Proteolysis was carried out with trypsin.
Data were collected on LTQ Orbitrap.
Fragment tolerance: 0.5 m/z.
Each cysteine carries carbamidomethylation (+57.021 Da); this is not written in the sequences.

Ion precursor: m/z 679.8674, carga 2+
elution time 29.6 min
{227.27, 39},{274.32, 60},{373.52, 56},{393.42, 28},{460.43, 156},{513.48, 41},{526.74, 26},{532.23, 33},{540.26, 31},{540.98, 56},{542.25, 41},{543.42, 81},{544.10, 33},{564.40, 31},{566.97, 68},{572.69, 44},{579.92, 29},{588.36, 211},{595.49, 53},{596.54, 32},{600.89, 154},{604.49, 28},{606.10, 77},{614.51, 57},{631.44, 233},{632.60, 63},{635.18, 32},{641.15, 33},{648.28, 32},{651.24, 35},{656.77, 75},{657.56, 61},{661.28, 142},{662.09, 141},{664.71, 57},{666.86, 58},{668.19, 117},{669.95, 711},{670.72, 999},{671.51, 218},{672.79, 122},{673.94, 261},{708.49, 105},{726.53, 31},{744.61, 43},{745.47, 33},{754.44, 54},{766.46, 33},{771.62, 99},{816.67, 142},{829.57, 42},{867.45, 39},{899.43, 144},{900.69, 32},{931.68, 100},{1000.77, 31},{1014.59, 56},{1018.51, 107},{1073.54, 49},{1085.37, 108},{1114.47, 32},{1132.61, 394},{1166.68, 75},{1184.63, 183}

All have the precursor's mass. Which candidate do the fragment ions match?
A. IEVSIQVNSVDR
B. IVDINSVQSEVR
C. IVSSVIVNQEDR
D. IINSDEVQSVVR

Option D. The b and y ion matches total 3 for A, 3 for B, 2 for C and 16 for D.

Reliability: 99%
Fragment matches:
227.27 b2+
274.32 y2+
373.52 y3+
460.43 y4+
543.42 b5+
566.97 y10++
588.36 y5+
670.72 precursor-H2O++
754.44 b7-NH3+
771.62 b7+
816.67 y7+
899.43 b8+
931.68 y8+
1018.51 y9+
1132.61 y10+
1166.68 b11-H2O+
1184.63 b11+